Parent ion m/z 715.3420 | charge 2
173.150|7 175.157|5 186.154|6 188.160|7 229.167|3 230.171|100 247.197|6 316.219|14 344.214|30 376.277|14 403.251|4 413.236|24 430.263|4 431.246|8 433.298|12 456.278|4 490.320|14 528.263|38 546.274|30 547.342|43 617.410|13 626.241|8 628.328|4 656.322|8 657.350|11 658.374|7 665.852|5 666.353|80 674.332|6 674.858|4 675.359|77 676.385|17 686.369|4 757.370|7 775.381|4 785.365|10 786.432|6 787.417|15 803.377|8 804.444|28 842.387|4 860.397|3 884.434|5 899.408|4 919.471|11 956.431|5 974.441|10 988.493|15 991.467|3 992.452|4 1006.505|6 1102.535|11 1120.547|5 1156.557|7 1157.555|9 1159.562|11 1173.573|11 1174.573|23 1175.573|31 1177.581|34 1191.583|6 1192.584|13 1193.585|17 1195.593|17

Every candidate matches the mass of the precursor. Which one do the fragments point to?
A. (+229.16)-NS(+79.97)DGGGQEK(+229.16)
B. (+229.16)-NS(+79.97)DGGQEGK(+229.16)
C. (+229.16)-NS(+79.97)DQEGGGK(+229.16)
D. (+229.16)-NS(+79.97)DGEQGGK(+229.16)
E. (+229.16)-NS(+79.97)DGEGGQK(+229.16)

The peptide is (+229.16)-NS(+79.97)DQEGGGK(+229.16) (C). b and y ions that find a matching peak: 5 for A, 6 for B, 9 for C, 7 for D and 5 for E.

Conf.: 0.99
What each peak is: 230.171 intact tag; 316.219 a(1); 344.214 b(1); 376.277 y(1); 413.236 b(2)-H3PO4; 433.298 y(2); 490.320 y(3); 528.263 b(3)-H3PO4; 547.342 y(4); 626.241 b(3); 656.322 b(4)-H3PO4; 658.374 y(5)-H2O; 666.353 parent-H3PO4^2+; 676.385 y(5); 785.365 b(5)-H3PO4; 786.432 y(6)-H2O; 787.417 y(6)-NH3; 804.444 y(6); 842.387 b(6)-H3PO4; 899.408 b(7)-H3PO4; 919.471 y(7); 956.431 b(8)-H3PO4; 988.493 y(8)-H3PO4